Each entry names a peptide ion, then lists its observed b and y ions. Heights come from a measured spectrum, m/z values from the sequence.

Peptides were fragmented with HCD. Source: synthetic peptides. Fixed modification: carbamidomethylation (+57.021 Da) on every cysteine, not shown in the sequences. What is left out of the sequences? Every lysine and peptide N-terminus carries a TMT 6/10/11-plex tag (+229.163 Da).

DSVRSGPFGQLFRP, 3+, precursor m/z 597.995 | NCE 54
116.071;48.0 = y1
272.172;11.0 = y2
344.203;15.0 = b4 2+
345.197;85.0 = b1
387.719;4.0 = b5 2+
416.230;34.0 = b6 2+
419.240;10.0 = y3
432.229;100.0 = b2
464.756;4.0 = b7 2+
531.298;44.0 = b3
532.324;11.0 = y4
538.290;5.0 = b8 2+
553.293;6.0 = y10 2+
566.801;12.0 = b9 2+
630.830;5.0 = b10 2+
660.383;3.0 = y5
717.404;12.0 = y6
864.473;10.0 = y7
1105.579;7.0 = y10

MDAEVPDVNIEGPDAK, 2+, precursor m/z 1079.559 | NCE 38
361.211;12.0 = b1
376.276;17.0 = y1
447.313;48.0 = y2
476.238;58.0 = b2
547.275;27.0 = b3
562.340;2.0 = y3
659.393;12.0 = y4
676.317;100.0 = b4
716.414;26.0 = y5
775.386;31.0 = b5
845.457;10.0 = y6
958.541;4.0 = y7
987.465;15.0 = b7
1072.584;4.0 = y8
1086.534;2.0 = b8
1171.652;3.0 = y9
1200.577;4.0 = b9
1383.732;5.0 = y11

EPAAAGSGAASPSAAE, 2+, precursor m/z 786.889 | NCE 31
148.060;9.0 = y1
219.098;11.0 = y2
290.135;6.0 = y3
359.213;21.0 = b1
377.167;5.0 = y4
474.219;100.0 = y5
527.303;11.0 = b3
561.251;21.0 = y6
598.340;18.0 = b4
632.289;2.0 = y7
669.377;23.0 = b5
726.398;10.0 = b6
813.430;14.0 = b7
870.452;13.0 = b8
941.489;36.0 = b9
1012.526;56.0 = b10
1099.558;81.0 = b11
1283.643;3.0 = b13
1354.680;1.0 = b14

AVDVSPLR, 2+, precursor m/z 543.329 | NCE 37
175.119;61.0 = y1
288.203;2.0 = y2
301.207;22.0 = b1
385.256;11.0 = y3
400.276;13.0 = b2
472.288;8.0 = y4
515.303;100.0 = b3
571.356;98.0 = y5
614.371;34.0 = b4
686.383;13.0 = y6
701.403;68.0 = b5
785.452;19.0 = y7
798.456;6.0 = b6
911.540;18.0 = b7

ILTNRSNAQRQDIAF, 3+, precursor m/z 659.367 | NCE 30
166.086;100.0 = y1
237.123;80.0 = y2
343.254;40.0 = b1
414.269;60.0 = b5 2+
456.338;20.0 = b2
457.785;10.0 = b6 2+
514.806;20.0 = b7 2+
550.325;30.0 = b8 2+
557.386;10.0 = b3
614.354;40.0 = b9 2+
692.405;20.0 = b10 2+
760.882;20.0 = y13 2+
813.947;10.0 = b12 2+
817.424;50.0 = y14 2+
1149.565;20.0 = y10

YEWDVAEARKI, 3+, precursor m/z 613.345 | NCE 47
132.102;3.0 = y1
323.234;3.0 = y3 2+
358.753;56.0 = y4 2+
393.234;52.0 = b1
423.274;2.0 = y5 2+
458.793;3.0 = y6 2+
489.360;41.0 = y2
508.327;24.0 = y7 2+
522.276;69.0 = b2
565.840;2.0 = y8 2+
645.461;1.0 = y3
658.880;3.0 = y9 2+
675.338;1.0 = b9 2+
708.355;12.0 = b3
716.498;8.0 = y4
723.401;3.0 = y10 2+
823.382;100.0 = b4
845.541;2.0 = y5
916.578;5.0 = y6
922.451;13.0 = b5
993.488;7.0 = b6
1015.646;7.0 = y7
1122.531;3.0 = b7
1130.673;5.0 = y8
1193.568;1.0 = b8
1316.752;2.0 = y9
1445.795;1.0 = y10

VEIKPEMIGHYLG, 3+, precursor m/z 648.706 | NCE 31
189.123;3.0 = y2
329.239;2.0 = b1
352.187;4.0 = y3
458.281;3.0 = b2
464.815;11.0 = b4 2+
489.246;3.0 = y4
546.267;2.0 = y5
577.863;11.0 = b6 2+
643.383;25.0 = b7 2+
699.925;24.0 = b8 2+
728.436;100.0 = b9 2+
796.965;34.0 = b10 2+
878.497;1.0 = b11 2+